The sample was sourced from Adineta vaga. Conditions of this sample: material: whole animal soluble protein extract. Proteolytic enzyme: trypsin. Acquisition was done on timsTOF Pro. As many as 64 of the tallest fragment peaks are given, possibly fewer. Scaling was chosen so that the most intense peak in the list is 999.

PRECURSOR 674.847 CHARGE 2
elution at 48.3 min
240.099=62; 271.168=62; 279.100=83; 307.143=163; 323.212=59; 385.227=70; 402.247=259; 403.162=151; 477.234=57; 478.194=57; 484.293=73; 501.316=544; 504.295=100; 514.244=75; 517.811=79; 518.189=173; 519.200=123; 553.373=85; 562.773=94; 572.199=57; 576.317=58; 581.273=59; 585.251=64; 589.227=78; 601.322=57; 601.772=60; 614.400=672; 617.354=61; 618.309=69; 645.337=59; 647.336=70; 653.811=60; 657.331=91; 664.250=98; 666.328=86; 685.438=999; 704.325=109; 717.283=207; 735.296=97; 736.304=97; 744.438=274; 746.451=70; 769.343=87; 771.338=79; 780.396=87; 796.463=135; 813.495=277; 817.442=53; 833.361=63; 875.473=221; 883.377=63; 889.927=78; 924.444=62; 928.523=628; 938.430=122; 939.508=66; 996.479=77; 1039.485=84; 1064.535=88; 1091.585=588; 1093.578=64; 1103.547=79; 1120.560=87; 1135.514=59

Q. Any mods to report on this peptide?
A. Modifications to report: none.

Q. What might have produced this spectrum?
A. EQYDQALVNLR - 99%

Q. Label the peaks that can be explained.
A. 240.099 is b2-H2O, 279.100 is int YD, 402.247 is y3, 403.162 is b3-H2O, 478.194 is int YDQA, 484.293 is y4-NH3, 501.316 is y4, 518.189 is b4-H2O, 601.322 is y10-H2O 2+, 614.400 is y5, 685.438 is y6, 717.283 is b6-H2O, 735.296 is b6, 796.463 is y7-NH3, 813.495 is y7, 928.523 is y8, 1091.585 is y9

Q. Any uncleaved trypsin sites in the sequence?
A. None were missed.

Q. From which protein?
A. Uncharacterized protein (XAT740_LOCUS17889, A0A814NL93, Adineta ricciae), residues 95 to 105; number of other genes with the same peptide: 1.